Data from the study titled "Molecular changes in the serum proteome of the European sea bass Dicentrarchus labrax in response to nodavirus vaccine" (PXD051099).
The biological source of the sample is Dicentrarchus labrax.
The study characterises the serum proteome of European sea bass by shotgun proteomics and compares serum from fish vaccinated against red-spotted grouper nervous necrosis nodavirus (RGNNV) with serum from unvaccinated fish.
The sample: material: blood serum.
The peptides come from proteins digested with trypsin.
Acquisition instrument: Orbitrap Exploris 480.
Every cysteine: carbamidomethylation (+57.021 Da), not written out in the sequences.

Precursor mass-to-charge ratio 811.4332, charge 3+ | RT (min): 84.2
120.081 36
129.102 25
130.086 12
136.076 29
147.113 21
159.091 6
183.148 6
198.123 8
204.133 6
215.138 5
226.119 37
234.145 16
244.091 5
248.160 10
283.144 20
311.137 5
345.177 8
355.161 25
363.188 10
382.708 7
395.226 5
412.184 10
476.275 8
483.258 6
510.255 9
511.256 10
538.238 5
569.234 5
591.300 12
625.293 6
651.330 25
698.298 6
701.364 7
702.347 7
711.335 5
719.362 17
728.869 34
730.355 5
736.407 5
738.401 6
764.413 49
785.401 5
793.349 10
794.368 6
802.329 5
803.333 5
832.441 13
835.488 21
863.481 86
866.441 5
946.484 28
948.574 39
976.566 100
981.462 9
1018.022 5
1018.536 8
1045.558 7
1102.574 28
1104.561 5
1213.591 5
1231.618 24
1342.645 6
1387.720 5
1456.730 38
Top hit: RSYMLLVLPQEGVNIQDIESK
Probability correct: 0.99
Mods: none; Precursor error: -0.1 ppm; Intensity explained: 75%; Cleavages seen: 15 of 20; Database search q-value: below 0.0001; Protein match: Angiotensinogen (agt, A0A8C4E112); Residues: 316-336; Measured neutral mass: 2431.278 Da
Annotation:
120.081 36 none
129.102 25 y1-18
130.086 12 y1-17
136.076 29 immonium Y
147.113 21 y1
159.091 6 none
183.148 6 none
198.123 8 internal PQ-28
204.133 6 none
215.138 5 none
226.119 37 internal PQ
234.145 16 y2
244.091 5 internal QD
248.160 10 none
283.144 20 none
311.137 5 none
345.177 8 y3-18
355.161 25 internal PQE
363.188 10 y3
382.708 7 b6^2
395.226 5 none
412.184 10 internal PQEG
476.275 8 y4
483.258 6 none
510.255 9 none
511.256 10 none
538.238 5 none
569.234 5 none
591.300 12 y5
625.293 6 internal PQEGVN
651.330 25 b5
698.298 6 none
701.364 7 none
702.347 7 none
711.335 5 none
719.362 17 y6
728.869 34 y13^2
730.355 5 none
736.407 5 none
738.401 6 none
764.413 49 b6
785.401 5 none
793.349 10 none
794.368 6 none
802.329 5 none
803.333 5 none
832.441 13 y7
835.488 21 a7
863.481 86 b7
866.441 5 none
946.484 28 y8
948.574 39 a8
976.566 100 b8
981.462 9 none
1018.022 5 none
1018.536 8 none
1045.558 7 y9
1102.574 28 y10
1104.561 5 none
1213.591 5 none
1231.618 24 y11
1342.645 6 y12-17
1387.720 5 none
1456.730 38 y13